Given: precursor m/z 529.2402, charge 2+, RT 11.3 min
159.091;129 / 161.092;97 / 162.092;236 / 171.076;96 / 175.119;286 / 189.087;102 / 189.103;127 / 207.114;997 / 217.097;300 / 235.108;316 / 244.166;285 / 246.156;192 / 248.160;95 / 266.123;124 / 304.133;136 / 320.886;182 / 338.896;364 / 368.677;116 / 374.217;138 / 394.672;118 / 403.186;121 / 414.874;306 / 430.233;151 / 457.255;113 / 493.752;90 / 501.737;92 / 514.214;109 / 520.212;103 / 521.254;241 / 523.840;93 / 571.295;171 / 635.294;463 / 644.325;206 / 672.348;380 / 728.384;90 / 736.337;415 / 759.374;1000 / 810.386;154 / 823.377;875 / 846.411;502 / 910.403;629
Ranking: {"FSSTNM(+15.99)QAR": "99%"}
Molecular formula: C42H68N14O16S | Share of listed intensity explained: 73% | Residues whose order the peaks leave open: none
Assignments: y1 (175.12), y2 (246.16), y3 (374.22), y4 (521.25), y5 (635.29), y6 (736.34), y6++ (368.68), y7 (823.38), y8 (910.40), b2 (235.11), y4-CH4SO (457.26), y5-CH4SO (571.30), y6-CH4SO (672.35), y7-CH4SO (759.37), y7-H2O++ (403.19), y8-CH4SO (846.41), b2-H2O (217.10), b3-H2O (304.13), b5-NH3 (520.21), a2 (207.11), internal-ST-CO (161.09), internal-ST-H2O (171.08), internal-ST (189.09)

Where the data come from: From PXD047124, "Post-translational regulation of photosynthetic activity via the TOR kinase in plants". Organism of origin: Nicotiana benthamiana. Sample details: material: leaf; treatment: biotin labelling; time: 30 min; extract: streptavidin enrichment of biotinylated proteins. The digest was prepared with trypsin. MS instrument: Q Exactive | fragmentation: HCD.